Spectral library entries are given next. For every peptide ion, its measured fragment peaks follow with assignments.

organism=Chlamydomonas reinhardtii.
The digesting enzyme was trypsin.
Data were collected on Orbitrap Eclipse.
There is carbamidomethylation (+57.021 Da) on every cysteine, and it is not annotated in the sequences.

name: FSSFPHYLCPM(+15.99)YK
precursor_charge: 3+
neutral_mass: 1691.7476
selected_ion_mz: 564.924
moz: [159.092, 162.091, 173.129, 175.119, 181.509, 181.514, 189.102, 201.123, 207.113, 207.124, 217.097, 235.108, 235.119, 304.129, 310.176, 316.150, 469.220, 480.886, 490.267, 532.255, 552.917, 554.264, 558.920, 559.254, 567.805, 569.245, 580.782, 603.777, 612.781, 617.338, 632.326, 650.294, 671.297, 686.315, 688.868, 697.831, 714.295, 720.824, 721.326, 729.831, 737.376, 737.872, 741.348, 746.381, 746.922, 755.336, 763.381, 764.341, 764.843, 773.346, 778.339, 778.840, 803.424, 811.438, 827.378, 882.476, 926.444, 978.501, 990.441, 992.434, 1063.505, 1127.501, 1160.557, 1224.553]
rel_int: [0.02, 0.09, 0.49, 0.02, 0.03, 0.11, 0.03, 0.14, 0.45, 0.05, 0.05, 0.24, 0.13, 0.08, 0.04, 0.07, 0.03, 0.03, 0.07, 0.04, 0.06, 0.13, 0.06, 0.06, 0.06, 0.04, 0.16, 0.02, 0.54, 0.03, 0.12, 0.02, 0.03, 0.08, 0.16, 0.07, 0.08, 0.03, 0.04, 0.62, 0.02, 0.04, 0.13, 1.00, 0.02, 0.05, 0.03, 0.05, 0.05, 0.70, 0.05, 0.06, 0.02, 0.02, 0.10, 0.03, 0.09, 0.04, 0.17, 0.03, 0.02, 0.05, 0.04, 0.07]
ion: [null, null, null, null, null, null, null, null, "a2", "int PH-CO", "b2-H2O", "b2", "int PH", "b3-H2O", "y2", null, "int SFPH", null, "y4-CH4SO", null, null, "y4", "prec-H2O(3+)", "prec-H2O(3+) isotope", null, null, "y9-CH4SO(2+)", null, "y9(2+)", null, null, "y5-CH4SO", "int PHYLC", "y10(2+)", null, "y11-CH4SO(2+)", "y5", "y11-H2O(2+)", "y11-H2O(2+) isotope", "y11(2+)", null, null, "y12-CH4SO(2+)", null, null, null, "y6-CH4SO", "y12-H2O(2+)", "y12-H2O(2+) isotope", "y12(2+)", null, null, null, null, "y6", null, "y7-CH4SO", null, "y7", null, "y8-CH4SO", "y8", "y9-CH4SO", "y9"]
Conf.: almost certain